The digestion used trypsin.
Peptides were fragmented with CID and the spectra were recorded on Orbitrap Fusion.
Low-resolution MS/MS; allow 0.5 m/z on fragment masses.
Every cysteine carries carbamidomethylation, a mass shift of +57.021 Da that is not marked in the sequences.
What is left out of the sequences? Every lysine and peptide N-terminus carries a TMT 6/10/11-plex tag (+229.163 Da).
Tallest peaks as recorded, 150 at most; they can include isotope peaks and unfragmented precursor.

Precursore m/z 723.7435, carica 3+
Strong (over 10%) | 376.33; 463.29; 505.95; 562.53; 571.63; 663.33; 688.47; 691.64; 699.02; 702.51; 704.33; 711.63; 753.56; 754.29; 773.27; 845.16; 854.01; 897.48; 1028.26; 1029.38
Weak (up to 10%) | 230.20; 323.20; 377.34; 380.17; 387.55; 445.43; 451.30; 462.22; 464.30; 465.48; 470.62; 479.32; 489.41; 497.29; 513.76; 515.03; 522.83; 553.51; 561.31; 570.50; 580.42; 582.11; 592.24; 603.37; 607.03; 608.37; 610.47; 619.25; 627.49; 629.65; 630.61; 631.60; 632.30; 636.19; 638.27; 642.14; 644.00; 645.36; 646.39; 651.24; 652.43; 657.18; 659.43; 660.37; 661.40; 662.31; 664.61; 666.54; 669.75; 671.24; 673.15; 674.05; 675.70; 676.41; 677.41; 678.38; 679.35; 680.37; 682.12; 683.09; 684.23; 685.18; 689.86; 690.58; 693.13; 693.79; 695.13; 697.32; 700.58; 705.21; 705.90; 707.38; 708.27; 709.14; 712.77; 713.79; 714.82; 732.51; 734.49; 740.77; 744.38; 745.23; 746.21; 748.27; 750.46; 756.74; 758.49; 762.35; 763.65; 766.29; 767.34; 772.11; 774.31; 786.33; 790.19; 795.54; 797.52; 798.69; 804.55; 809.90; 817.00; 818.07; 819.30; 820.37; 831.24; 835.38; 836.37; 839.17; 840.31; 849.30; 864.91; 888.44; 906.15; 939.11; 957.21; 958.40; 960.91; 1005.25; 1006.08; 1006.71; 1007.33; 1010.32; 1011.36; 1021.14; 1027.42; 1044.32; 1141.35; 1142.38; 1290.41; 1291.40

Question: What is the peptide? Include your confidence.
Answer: TLEEAPSAPPQGVTVSK [very strong, 99%]

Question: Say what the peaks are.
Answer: 376.33 is y1; 463.29 is y2; 663.33 is y4; 762.35 is y5; 819.30 is y6; 571.63 is y9++; 607.03 is y10++; 699.02 is y12++; 734.49 is y13++; 702.51 is b4; 773.27 is b5; 1028.26 is b8; 704.33 is b12++; 754.29 is b13++; 804.55 is b14++; 854.01 is b15++; 897.48 is b16++; 645.36 is y4-H2O; 505.95 is b8-H2O++; 795.54 is b14-H2O++; 845.16 is b15-H2O++; 888.44 is b16-H2O++; 562.53 is y3 or y9-H2O++; 377.34 is y1 iso1; 464.30 is y2 iso1; 646.39 is y4-H2O iso1; 774.31 is b5 iso1; 820.37 is y6 iso1; 1029.38 is b8 iso1

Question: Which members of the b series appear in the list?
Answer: b4, b5, b8, b12, b13, b14, b15 and b16.

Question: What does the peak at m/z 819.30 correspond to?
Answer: Ion: y6. m/z: 819.30. Corresponds to the last 6 residues (GVTVSK), charge 1+.

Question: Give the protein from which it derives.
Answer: Roundabout homolog 1 (ROBO1, Q9Y6N7), residues 770 to 786.